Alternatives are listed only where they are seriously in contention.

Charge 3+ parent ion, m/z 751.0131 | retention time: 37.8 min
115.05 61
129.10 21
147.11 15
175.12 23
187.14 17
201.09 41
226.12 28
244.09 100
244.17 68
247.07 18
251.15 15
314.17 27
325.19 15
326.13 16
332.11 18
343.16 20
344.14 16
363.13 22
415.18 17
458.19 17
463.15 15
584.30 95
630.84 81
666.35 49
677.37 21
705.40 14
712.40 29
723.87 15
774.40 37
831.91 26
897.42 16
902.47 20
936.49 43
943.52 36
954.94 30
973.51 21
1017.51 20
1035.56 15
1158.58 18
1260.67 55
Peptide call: [Carbamyl]-AEVDMDTDAPQVSHKPGGEPK, 99%
Elemental formula: C93H147N27O36S
Monoisotopic mass: 2250.0223 Da
From protein: Cytoplasmic dynein 1 heavy chain 1 (DYNC1H1, Q14204)
Protein positions: 934-954
Organism: Homo sapiens
Measured neutral mass: 2250.017 Da
Peaks accounted for: 115.05: b1+; 129.10: y1-H2O+; 147.11: y1+; 226.12: PQ internal; 244.09: b2+; 244.17: y2+; 247.07: DM internal; 325.19: PQV internal; 326.13: EVD-H2O internal; 332.11: DTD internal; 343.16: b3+; 344.14: EVD internal; 458.19: b4+; 463.15: DMDT internal; 584.30: y6+; 630.84: y12++; 666.35: y13++; 677.37: PQVSHK internal; 712.40: y7+; 723.87: y14++; 774.40: y15++; 831.91: y16++; 897.42: y17++; 936.49: y9+; 954.94: y18++; 1035.56: y10+; 1260.67: y12+

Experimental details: Taxon: Homo sapiens. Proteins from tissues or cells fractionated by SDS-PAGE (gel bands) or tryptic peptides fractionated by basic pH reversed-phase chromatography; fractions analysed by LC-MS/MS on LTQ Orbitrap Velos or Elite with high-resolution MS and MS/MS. Sample details: clinical group: histologically normal; time: adult; material: spinal cord; extract: basic reversed-phase peptide fractionation; method: basic reversed-phase fractionation, LTQ Orbitrap Elite; fraction: 15. Protease used: trypsin. Note that fragmentation was by HCD.